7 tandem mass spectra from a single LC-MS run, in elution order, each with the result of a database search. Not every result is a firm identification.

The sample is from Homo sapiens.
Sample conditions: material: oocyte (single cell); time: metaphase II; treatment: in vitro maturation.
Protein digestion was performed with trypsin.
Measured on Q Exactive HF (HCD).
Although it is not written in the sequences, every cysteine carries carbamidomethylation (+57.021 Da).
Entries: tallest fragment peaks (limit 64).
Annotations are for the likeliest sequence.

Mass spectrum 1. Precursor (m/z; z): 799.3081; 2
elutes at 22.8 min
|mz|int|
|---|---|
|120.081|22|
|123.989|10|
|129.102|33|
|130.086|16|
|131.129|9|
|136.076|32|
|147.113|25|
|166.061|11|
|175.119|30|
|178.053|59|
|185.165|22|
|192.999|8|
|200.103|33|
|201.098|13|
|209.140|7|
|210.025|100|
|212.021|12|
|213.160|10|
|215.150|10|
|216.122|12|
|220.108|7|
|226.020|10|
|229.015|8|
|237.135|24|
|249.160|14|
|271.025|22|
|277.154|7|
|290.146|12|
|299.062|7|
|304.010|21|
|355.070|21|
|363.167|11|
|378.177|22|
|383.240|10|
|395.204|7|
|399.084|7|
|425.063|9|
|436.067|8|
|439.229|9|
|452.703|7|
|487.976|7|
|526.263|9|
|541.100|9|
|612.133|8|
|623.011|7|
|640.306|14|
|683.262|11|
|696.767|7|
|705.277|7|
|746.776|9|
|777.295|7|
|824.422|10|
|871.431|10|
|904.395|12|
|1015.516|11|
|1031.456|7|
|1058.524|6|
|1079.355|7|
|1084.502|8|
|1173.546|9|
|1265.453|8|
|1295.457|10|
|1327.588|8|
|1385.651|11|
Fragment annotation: 136.076 (immonium Y) | 175.119 (y1) | 425.063 (b3) | 439.229 (y3) | 526.263 (y4) | 640.306 (y5) | 824.422 (y7) | 1058.524 (y9) | 1173.546 (y10)
Top hit: NEQDAYAINSYTR with an iron(III) ion in place of three protons (+52.911 Da); the site is not settled - 40%; alternatively other - 60%

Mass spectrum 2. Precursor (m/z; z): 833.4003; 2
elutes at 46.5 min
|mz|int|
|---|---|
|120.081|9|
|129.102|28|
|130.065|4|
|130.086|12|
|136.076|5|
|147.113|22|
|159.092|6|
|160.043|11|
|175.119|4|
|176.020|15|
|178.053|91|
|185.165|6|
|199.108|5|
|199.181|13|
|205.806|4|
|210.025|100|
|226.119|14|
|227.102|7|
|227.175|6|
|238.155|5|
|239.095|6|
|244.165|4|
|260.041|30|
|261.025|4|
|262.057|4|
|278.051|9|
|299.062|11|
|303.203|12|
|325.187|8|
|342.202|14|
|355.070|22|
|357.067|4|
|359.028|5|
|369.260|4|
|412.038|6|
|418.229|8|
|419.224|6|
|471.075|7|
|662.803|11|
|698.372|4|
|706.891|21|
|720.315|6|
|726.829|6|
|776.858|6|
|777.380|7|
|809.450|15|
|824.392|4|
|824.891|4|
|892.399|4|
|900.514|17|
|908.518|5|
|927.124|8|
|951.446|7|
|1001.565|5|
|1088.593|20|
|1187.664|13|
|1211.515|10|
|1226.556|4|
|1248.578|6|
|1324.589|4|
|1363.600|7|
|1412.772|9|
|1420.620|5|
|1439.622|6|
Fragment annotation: 129.102 (y1-H2O) | 130.086 (y1-NH3) | 147.113 (y1) | 199.181 (a2) | 227.175 (b2) | 303.203 (y3) | 342.202 (b3) | 418.229 (y4) | 662.803 (y12++) | 720.315 (y13++) | 776.858 (y14++) | 824.392 (precursor-H2O++) | 824.891 (precursor-NH3++) | 892.399 (b8) | 1211.515 (y11) | 1248.578 (b11) | 1324.589 (y12) | 1363.600 (b12) | 1420.620 (b13) | 1439.622 (y13)
Top hit: ILDLGENDLQDDGVK, carrying a sodium ion in place of a proton (+21.982 Da) at an undetermined site - 90%
Protein: NACHT, LRR and PYD domains-containing protein 13 (NLRP13, Q86W25); Protein's organism: Homo sapiens

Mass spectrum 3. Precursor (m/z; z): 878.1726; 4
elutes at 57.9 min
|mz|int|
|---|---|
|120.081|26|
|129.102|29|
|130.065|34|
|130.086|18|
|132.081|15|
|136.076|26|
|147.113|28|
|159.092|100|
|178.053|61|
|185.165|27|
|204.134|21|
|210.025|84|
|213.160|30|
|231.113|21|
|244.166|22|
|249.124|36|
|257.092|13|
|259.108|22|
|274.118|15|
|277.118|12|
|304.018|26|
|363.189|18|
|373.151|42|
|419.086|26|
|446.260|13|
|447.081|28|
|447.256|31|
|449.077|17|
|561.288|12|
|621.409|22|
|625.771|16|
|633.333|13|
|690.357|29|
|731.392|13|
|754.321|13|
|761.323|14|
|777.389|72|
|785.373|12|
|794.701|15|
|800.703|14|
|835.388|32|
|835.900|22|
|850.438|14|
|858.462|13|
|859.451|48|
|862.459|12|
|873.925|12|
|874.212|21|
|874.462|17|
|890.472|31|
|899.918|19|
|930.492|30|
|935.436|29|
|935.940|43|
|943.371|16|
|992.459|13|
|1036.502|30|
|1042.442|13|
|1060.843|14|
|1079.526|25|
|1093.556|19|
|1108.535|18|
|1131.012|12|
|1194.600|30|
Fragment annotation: 129.102 (y1-H2O) | 130.086 (y1-NH3) | 136.076 (immonium Y) | 147.113 (y1) | 159.092 (immonium W) | 204.134 (y2) | 274.118 (b2) | 446.260 (y4) | 561.288 (y5) | 731.392 (y7) | 859.451 (y9) | 873.925 (precursor-NH3++++) | 930.492 (y10) | 1079.526 (y30+++) | 1093.556 (y11) | 1108.535 (y31+++) | 1194.600 (y12)
Top hit: WSGPLSLQEVDEQPQHPLHVTYAGAAVDELGK, carrying a calcium ion in place of two protons (+37.947 Da) at an undetermined site - 40%; alternatively other - 60%

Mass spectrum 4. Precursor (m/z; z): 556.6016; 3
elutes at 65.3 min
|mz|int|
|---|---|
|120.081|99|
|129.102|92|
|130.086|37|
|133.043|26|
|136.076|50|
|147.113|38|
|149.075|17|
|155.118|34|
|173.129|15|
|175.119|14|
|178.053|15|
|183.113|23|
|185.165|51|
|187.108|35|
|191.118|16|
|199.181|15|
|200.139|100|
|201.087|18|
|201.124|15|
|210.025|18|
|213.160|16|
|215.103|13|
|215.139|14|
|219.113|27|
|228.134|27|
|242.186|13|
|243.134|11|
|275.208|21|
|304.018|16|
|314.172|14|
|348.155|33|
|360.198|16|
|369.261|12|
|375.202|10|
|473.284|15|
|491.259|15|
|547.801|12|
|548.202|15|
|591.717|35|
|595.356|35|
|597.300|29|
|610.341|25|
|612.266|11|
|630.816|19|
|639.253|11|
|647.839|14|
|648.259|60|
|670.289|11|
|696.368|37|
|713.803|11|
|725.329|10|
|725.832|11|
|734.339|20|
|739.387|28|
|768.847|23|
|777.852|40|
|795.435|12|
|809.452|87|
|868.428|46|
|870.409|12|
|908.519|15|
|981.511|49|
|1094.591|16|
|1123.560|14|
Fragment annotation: 120.081 (immonium F) | 129.102 (y1-H2O) | 130.086 (y1-NH3) | 136.076 (immonium Y) | 147.113 (y1) | 173.129 (a2) | 183.113 (b2-H2O) | 201.124 (b2) | 242.186 (y2-H2O) | 725.329 (y13-H2O++) | 725.832 (y13-NH3++) | 734.339 (y13++) | 768.847 (y14-H2O++) | 777.852 (y14++)
Top hit: LSYVSTASGFEDLLK + a calcium ion in place of two protons (+37.947 Da) (site open) - 40%; alternatively other - 60%

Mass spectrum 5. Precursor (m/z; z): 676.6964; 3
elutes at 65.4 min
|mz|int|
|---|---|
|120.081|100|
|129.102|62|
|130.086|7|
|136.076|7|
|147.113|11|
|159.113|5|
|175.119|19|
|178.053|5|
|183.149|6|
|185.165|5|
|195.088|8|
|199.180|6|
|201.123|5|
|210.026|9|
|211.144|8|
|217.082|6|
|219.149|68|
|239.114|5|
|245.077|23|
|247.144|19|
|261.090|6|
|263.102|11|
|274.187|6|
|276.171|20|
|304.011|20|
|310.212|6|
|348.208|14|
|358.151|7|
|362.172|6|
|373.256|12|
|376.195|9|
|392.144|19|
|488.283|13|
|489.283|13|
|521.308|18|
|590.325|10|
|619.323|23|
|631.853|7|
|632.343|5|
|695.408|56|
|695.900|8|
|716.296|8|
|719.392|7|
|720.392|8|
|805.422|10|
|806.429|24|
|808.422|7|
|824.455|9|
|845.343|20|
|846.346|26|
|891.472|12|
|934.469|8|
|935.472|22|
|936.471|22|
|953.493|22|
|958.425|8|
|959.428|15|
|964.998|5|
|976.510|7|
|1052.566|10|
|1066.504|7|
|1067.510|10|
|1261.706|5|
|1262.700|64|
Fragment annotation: 120.081 (immonium F) | 129.102 (y1-H2O) | 130.086 (y1-NH3) | 147.113 (y1) | 183.149 (int. PL-CO) | 211.144 (int. PL) | 217.082 (int. DE-CO) | 219.149 (a2) | 245.077 (int. DE) | 247.144 (b2) | 263.102 (int. FD) | 276.171 (int. FK) | 310.212 (int. PLV) | 348.208 (y6++) | 362.172 (b3) | 392.144 (int. FDE) | 631.853 (y11++) | 695.408 (y6) | 695.900 (y12++) | 824.455 (y7) | 891.472 (y15++) | 936.471 (y8-NH3) | 953.493 (y8) | 964.998 (y16++) | 976.510 (b8) | 1052.566 (y9) | 1262.700 (y11)
Top hit: VFDEFKPLVEEPQN(-nh3)LIK - 45%; alternatively VFDEFKPLVEEPQ(-nh3)NLIK - 25%; alternatively other - 30%
Too few site-determining ions to place the modification firmly.

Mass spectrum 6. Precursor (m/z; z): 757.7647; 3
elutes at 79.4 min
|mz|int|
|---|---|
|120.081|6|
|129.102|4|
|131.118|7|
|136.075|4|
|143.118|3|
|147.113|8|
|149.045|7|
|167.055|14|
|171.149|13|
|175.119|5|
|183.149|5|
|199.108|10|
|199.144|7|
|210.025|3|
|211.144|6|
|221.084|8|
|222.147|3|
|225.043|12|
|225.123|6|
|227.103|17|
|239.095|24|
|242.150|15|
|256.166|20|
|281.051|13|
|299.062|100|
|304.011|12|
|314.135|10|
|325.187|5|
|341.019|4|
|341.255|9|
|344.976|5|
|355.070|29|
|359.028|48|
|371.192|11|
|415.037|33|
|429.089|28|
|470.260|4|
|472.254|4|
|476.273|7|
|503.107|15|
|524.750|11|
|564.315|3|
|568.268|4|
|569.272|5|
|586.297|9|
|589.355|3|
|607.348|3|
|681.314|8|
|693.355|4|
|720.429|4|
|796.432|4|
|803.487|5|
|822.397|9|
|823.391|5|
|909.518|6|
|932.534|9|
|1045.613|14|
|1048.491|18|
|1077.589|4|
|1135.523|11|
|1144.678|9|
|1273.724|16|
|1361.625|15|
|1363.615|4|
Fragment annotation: 129.102 (y1-H2O) | 147.113 (y1) | 171.149 (a2) | 199.144 (b2) | 256.166 (b3) | 607.348 (y5) | 720.429 (y6) | 1077.589 (y9)
Top hit: VVGLPLTGLNTQTQQLLM(ox)TVK via the M+1 peak - 55%; alternatively VVGLPLTGLN(deam)TQTQQLLM(ox)TVK - 15%; alternatively other - 30%

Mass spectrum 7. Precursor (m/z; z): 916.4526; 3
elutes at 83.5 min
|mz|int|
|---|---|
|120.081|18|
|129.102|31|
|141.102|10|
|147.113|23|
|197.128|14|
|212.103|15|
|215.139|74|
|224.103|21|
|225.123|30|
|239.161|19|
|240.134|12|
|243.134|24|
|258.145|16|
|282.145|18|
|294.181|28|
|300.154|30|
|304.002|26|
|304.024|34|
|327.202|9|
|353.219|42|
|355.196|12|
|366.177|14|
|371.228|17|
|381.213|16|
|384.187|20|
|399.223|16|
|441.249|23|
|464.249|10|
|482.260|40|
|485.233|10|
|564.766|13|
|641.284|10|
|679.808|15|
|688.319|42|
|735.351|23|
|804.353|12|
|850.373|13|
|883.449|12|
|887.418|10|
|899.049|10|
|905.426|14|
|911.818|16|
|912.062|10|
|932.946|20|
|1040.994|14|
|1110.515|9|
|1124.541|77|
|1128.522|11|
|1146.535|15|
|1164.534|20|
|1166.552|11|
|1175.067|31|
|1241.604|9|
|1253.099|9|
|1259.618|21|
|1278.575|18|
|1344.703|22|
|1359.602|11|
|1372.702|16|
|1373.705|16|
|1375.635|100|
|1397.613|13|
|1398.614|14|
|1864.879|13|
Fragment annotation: none
Top hit: unassigned